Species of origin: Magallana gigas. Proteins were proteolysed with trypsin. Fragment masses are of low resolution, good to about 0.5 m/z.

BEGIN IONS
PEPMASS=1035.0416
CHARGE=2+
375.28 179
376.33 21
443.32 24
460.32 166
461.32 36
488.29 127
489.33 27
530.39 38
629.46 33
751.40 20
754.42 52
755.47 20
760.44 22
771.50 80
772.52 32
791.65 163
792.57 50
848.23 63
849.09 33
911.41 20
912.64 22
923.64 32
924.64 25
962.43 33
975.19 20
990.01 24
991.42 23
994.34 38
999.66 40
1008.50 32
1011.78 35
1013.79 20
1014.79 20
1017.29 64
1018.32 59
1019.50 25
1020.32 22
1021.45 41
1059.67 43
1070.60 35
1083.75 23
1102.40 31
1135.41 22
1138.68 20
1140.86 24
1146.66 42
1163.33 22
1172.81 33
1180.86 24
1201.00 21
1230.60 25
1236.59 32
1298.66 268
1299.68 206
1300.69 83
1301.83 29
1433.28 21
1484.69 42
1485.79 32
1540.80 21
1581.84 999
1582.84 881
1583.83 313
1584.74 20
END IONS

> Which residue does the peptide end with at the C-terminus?
K (lysine).

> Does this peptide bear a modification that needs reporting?
Nope.

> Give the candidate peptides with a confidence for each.
* FLNIPWPMFYMVGNLVK (confidence 0.99)

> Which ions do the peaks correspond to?
375.28: b3, 376.33: b3 isotope, 460.32: a4, 488.29: b4, 489.33: b4 isotope, 530.39: y5, 629.46: y6, 754.42: b6-NH3, 755.47: b6-NH3 isotope, 760.44: y7, 771.50: b6, 772.52: b6 isotope, 791.65: y13++, 923.64: y8, 999.66: b8, 1070.60: y9, 1146.66: b9, 1298.66: y11, 1299.68: y11 isotope, 1581.84: y13, 1582.84: y13 isotope